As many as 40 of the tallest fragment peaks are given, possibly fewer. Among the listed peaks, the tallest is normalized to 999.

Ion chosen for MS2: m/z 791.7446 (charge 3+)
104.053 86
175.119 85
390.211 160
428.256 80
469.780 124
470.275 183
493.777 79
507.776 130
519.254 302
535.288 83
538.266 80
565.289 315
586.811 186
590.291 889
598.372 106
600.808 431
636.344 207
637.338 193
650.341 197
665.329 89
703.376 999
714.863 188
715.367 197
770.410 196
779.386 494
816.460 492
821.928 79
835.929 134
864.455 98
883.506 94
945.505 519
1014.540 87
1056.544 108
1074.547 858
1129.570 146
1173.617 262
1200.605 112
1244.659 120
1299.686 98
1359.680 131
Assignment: IREAKGDLMDAVEEILAETNR (99%)
Theoretical neutral mass: 2372.2006 Da
Mass error: +4.8 ppm
Matched intensity: 84%
Backbone bonds with an ion: 14 of 20
Source protein: Ribonucleoside-triphosphate reductase class III catalytic subunit (SAMN02745219_00654, A0A1M6CET6)
Order taken from the database: I1-A4, G6-L8, T19-N20
What each peak is:
104.053 86 imm. M
175.119 85 y_1
390.211 160 y_3
428.256 80 ?
469.780 124 ?
470.275 183 b_4
493.777 79 ?
507.776 130 b_9++
519.254 302 y_4
535.288 83 ?
538.266 80 ?
565.289 315 b_10++
586.811 186 ?
590.291 889 y_5
598.372 106 b_5
600.808 431 b_11++
636.344 207 ?
637.338 193 ?
650.341 197 b_12++
665.329 89 ?
703.376 999 y_6
714.863 188 b_13++
715.367 197 b_13++ 13C
770.410 196 ?
779.386 494 b_14++
816.460 492 y_7
821.928 79 ?
835.929 134 b_15++
864.455 98 ?
883.506 94 b_8
945.505 519 y_8
1014.540 87 b_9
1056.544 108 y_9-H2O
1074.547 858 y_9
1129.570 146 b_10
1173.617 262 y_10
1200.605 112 b_11
1244.659 120 y_11
1299.686 98 b_12
1359.680 131 y_12

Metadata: The analysed material came from Desulfofundulus sp. TPOSR. Sample details: strain: TPOSR (DSM 110707); genome: GCF_011393055.1; material: cells; treatment: lactate (20 mM) as electron donor; time: mid-exponential phase. Digestion was done with trypsin. MS instrument: Orbitrap Exploris 480 | fragmentation: HCD.